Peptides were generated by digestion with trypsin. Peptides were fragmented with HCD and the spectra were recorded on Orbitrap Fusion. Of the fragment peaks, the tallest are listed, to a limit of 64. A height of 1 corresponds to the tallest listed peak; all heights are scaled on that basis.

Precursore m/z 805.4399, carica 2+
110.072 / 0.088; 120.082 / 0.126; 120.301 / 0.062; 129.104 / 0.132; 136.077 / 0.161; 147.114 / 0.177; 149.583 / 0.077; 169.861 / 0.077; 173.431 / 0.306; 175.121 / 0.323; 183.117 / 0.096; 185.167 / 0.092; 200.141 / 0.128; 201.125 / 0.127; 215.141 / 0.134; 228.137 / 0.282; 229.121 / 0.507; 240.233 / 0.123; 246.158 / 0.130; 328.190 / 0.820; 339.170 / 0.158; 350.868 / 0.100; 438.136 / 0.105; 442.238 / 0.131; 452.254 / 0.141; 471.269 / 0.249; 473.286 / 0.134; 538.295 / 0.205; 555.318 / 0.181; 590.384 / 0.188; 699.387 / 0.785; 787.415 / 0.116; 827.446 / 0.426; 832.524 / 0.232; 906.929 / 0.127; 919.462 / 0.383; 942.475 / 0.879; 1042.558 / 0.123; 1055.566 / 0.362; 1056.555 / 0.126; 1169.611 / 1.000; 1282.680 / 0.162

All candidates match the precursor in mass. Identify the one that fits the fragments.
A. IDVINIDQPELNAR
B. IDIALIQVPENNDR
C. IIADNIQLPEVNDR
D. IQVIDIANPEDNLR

The answer is A, IDVINIDQPELNAR.

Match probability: 0.99
What each peak is: 175.121 y1, 246.158 y2, 473.286 y4, 699.387 y6, 827.446 y7, 942.475 y8, 1055.566 y9, 1169.611 y10, 1282.680 y11, 229.121 b2, 328.190 b3, 555.318 b5, 538.295 b5-NH3, 201.125 a2, 200.141 int. IN-CO, 228.137 int. IN, 442.238 int. DVIN